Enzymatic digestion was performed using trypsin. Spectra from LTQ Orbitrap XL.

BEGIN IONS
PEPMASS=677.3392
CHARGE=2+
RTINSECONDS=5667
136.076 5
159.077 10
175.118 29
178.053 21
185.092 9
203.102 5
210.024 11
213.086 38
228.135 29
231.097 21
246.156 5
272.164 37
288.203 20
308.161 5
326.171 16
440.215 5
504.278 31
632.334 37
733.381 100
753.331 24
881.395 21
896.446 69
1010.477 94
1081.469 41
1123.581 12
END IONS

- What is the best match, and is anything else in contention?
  {"ETLNYTQSELR": "90%"}

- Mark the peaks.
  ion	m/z
y6	733.381
y7	896.446
b2-H2O	213.086
y5	632.334
y4	504.278
internal LN	228.135
y1	175.118
b2	231.097
y2	288.203
b3-H2O	326.171
y9	1123.581
a2	203.102
imm Y	136.076
b4-H2O	440.215
y5-NH3²⁺	308.161

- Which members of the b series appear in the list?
  b2.

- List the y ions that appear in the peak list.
  y1, y2, y4, y5, y6, y7 and y9.

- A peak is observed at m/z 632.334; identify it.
  m/z 632.334 is y5: the last 5 residues (QSELR), charge 1+.